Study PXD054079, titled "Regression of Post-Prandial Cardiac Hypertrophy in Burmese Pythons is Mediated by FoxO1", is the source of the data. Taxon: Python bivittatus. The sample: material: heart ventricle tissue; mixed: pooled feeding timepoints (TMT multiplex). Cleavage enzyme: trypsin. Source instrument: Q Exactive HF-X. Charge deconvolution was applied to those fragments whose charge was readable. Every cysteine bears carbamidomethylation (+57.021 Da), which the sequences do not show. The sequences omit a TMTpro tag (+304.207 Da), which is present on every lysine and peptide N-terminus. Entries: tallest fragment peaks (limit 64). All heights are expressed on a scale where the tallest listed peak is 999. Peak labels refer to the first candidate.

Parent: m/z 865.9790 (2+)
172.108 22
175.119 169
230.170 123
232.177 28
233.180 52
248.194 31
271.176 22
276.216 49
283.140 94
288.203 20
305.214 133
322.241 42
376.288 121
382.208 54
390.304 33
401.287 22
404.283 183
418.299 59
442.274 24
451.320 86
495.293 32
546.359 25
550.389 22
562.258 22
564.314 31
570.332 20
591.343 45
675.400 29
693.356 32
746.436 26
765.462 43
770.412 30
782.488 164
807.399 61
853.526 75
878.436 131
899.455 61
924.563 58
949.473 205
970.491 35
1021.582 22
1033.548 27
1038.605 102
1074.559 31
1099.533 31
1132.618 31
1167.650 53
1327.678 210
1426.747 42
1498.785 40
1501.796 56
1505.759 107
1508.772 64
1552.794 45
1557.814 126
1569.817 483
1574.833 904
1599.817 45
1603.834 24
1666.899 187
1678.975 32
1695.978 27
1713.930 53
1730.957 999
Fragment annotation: 175.119 is y1; 288.203 is y2; 401.287 is y3; 782.488 is y7; 853.526 is y8; 924.563 is y9; 1038.605 is y10; 1167.650 is y11; 1327.678 is y12; 404.283 is b1; 564.314 is b2; 693.356 is b3; 807.399 is b4; 878.436 is b5; 949.473 is b6; 271.176 is y2-NH3; 765.462 is y7-NH3; 1021.582 is y10-NH3; 376.288 is a1; 1730.957 is precursor; 283.140 is int. PGQ; 382.208 is int. PGQV; 495.293 is int. PGQVI; 305.214 is whole tag
ID: VCENAAPGQVIIR (firm)
Chemical formula: C68[13C]7H128N20[15N]2O22S
Share of listed intensity explained: 49%
Species: Python bivittatus
Observed mass: 1729.943 Da
Order not fixed by the main ion series: P7-V10